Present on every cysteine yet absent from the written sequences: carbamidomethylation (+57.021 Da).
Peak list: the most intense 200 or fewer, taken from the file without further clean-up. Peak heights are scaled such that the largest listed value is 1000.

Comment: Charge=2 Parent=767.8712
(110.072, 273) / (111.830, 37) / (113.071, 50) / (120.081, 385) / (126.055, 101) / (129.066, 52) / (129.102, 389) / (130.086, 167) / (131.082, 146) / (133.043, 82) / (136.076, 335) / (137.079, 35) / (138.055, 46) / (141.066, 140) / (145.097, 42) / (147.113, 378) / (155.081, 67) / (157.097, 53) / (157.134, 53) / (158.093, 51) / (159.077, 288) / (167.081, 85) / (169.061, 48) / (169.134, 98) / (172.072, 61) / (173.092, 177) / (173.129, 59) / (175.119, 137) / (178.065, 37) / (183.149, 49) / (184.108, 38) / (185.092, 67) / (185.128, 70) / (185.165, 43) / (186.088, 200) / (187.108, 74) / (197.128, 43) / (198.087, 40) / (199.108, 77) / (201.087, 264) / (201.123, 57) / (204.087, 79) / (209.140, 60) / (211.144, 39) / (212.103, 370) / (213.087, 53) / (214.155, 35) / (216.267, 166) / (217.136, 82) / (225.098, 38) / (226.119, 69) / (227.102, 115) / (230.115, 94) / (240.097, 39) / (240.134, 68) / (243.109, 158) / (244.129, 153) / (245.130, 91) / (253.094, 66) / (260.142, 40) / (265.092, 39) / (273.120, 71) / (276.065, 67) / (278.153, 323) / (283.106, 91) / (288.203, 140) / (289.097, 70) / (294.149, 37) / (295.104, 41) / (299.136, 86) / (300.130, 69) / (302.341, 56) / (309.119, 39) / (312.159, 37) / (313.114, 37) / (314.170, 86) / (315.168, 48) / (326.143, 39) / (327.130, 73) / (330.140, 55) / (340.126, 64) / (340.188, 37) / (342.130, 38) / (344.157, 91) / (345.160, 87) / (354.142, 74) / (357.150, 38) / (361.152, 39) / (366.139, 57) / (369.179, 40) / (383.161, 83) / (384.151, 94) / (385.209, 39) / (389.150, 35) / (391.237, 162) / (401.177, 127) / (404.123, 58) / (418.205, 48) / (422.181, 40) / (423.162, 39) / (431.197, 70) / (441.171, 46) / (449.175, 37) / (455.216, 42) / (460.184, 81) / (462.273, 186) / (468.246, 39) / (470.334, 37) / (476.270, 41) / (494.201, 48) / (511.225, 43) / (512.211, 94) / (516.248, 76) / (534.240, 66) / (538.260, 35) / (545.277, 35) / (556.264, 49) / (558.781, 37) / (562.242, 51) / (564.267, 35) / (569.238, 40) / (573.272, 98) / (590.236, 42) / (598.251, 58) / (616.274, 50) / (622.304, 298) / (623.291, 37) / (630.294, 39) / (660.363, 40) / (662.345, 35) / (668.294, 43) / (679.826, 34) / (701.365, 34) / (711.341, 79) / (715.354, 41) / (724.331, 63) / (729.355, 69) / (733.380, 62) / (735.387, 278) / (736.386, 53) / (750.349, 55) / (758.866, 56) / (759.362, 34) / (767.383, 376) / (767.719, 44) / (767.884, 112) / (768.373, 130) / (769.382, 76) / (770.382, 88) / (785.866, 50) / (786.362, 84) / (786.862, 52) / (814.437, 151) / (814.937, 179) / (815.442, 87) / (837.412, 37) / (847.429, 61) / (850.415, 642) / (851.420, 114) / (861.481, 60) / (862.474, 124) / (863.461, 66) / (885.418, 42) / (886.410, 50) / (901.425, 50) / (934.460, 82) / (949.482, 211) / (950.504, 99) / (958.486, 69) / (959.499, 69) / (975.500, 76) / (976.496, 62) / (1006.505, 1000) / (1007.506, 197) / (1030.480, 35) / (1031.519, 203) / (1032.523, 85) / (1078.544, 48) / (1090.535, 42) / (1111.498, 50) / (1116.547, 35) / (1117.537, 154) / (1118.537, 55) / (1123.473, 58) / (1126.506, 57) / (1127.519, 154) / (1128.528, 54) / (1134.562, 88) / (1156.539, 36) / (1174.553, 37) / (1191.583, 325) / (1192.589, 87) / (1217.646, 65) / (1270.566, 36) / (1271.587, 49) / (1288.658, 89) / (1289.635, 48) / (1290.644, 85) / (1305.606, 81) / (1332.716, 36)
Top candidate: ASANGQGVDLCALMK (0.99)
PTMs: only the fixed ones; Calculated monoisotopic mass: 1533.7279 Da; Source protein: Beta adaptin (QR46_1580, A0A132NWF1); Organism: Giardia duodenalis; Measured neutral mass: 1533.728 Da; Stretches of unproven order: A1-S2
Annotation: 129.102 (y1-H2O) | 130.086 (y1-NH3) | 131.082 (a2) | 133.043 (imm(C(cam))) | 141.066 (b2-H2O) | 147.113 (y1) | 157.097 (int GV) | 157.134 (int AL-CO) | 158.093 (int AN-CO) | 159.077 (b2) | 172.072 (int NG) | 185.128 (int AL) | 186.088 (int AN) | 212.103 (b3-H2O) | 217.136 (int LM-CO) | 230.115 (b3) | 243.109 (int ANG) | 245.130 (int LM) | 260.142 (y2-H2O) | 273.120 (int SAN) | 278.153 (y2) | 300.130 (int NGQ) | 326.143 (b4-H2O) | 327.130 (b4-NH3) | 330.140 (int SANG) | 344.157 (b4) | 345.160 (int LCA) | 357.150 (int NGQG) | 384.151 (b5-NH3) | 389.150 (int DLC) | 391.237 (y3) | 401.177 (b5) | 460.184 (int DLCA) | 462.273 (y4) | 511.225 (b6-H2O) | 512.211 (b6-NH3) | 558.781 (y10-H2O^2) | 622.304 (y5) | 668.294 (b8-NH3) | 679.826 (y13-H2O^2) | 735.387 (y6) | 736.386 (y6 iso1) | 758.866 (precursor-H2O^2) | 759.362 (precursor-H2O^2 iso1) | 850.415 (y7) | 851.420 (y7 iso1) | 949.482 (y8) | 1006.505 (y9) | 1007.506 (y9 iso1) | 1116.547 (y10-H2O) | 1117.537 (y10-NH3) | 1118.537 (y10-NH3 iso1) | 1134.562 (y10) | 1174.553 (y11-NH3) | 1191.583 (y11) | 1192.589 (y11 iso1)
Probably co-isolated: AELATADPELANKLEASEATVR [z=3] - 175.119 (y1) | 201.087 (b2) | 314.170 (b3) | 385.209 (b4) | 662.345 (y6) | 733.380 (y7) | 1217.646 (y11)

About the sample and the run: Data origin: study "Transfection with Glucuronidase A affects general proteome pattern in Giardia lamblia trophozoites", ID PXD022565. This sample is of Giardia duodenalis assemblage B origin. Recorded for this sample: strain: WBC6; material: trophozoites; genotype: wild type (untransfected); medium: modified TYI-S-33. The enzyme used for digestion was trypsin. Peptides were fragmented with HCD and the spectra were recorded on Q Exactive HF.